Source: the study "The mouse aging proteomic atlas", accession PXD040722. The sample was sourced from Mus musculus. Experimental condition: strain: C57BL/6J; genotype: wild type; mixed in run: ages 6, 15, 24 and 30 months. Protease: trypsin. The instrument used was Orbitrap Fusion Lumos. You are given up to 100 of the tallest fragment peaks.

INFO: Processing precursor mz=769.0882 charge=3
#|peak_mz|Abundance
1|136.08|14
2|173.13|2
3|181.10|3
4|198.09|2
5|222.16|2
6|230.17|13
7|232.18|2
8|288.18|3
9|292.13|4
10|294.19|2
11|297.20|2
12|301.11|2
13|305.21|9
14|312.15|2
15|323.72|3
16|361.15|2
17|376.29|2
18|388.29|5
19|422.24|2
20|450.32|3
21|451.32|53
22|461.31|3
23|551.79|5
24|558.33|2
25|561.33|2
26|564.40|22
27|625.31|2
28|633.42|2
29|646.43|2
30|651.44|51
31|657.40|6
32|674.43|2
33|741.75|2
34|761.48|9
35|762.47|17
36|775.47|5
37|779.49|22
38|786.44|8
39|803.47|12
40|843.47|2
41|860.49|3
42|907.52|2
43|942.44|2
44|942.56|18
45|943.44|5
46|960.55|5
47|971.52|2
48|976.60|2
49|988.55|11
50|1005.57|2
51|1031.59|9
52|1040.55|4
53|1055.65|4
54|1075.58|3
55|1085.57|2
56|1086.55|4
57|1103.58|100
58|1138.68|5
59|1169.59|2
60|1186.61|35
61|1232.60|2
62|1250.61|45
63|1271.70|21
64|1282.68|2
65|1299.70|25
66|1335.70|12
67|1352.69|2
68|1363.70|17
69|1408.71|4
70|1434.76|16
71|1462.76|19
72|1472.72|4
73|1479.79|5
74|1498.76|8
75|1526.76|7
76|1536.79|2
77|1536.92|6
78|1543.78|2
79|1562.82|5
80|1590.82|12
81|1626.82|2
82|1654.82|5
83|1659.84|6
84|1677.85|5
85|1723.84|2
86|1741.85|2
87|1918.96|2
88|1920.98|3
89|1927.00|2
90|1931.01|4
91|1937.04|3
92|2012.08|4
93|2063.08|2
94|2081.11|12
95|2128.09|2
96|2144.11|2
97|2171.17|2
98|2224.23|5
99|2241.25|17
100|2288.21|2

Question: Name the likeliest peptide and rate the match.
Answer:
* [TMTpro]-RNVEGQDM[Oxidation]LYQSLK[TMTpro] - very high, 99%

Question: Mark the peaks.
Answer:
| m/z | ion |
|---|---|
| 451.32 | y1 |
| 564.40 | y2 |
| 651.44 | y3 |
| 779.49 | y4 |
| 942.56 | y5 |
| 1055.65 | y6 |
| 461.31 | b1 |
| 288.18 | b2 2+ |
| 674.43 | b3 |
| 803.47 | b4 |
| 860.49 | b5 |
| 988.55 | b6 |
| 1103.58 | b7 |
| 1250.61 | b8 |
| 1363.70 | b9 |
| 1526.76 | b10 |
| 1654.82 | b11 |
| 1741.85 | b12 |
| 633.42 | y3-H2O |
| 761.48 | y4-H2O |
| 762.47 | y4-NH3 |
| 1138.68 | y7-CH4SO |
| 1299.70 | y8-H2O |
| 558.33 | b2-NH3 |
| 657.40 | b3-NH3 |
| 786.44 | b4-NH3 |
| 843.47 | b5-NH3 |
| 422.24 | b5-NH3 2+ |
| 971.52 | b6-NH3 |
| 1085.57 | b7-H2O |
| 1086.55 | b7-NH3 |
| 1186.61 | b8-CH4SO |
| 1232.60 | b8-H2O |
| 1462.76 | b10-CH4SO |
| 1590.82 | b11-CH4SO |
| 1677.85 | b12-CH4SO |
| 1723.84 | b12-H2O |
| 646.43 | a3 |
| 775.47 | a4 |
| 960.55 | a6 |
| 1075.58 | a7 |
| 1335.70 | a9 |
| 1498.76 | a10 |
| 1626.82 | a11 |
| 292.13 | YQ internal |
| 301.11 | GQD internal |
| 136.08 | Y immonium |
| 305.21 | tag ion |

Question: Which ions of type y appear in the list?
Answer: y1, y2, y3, y4, y5 and y6.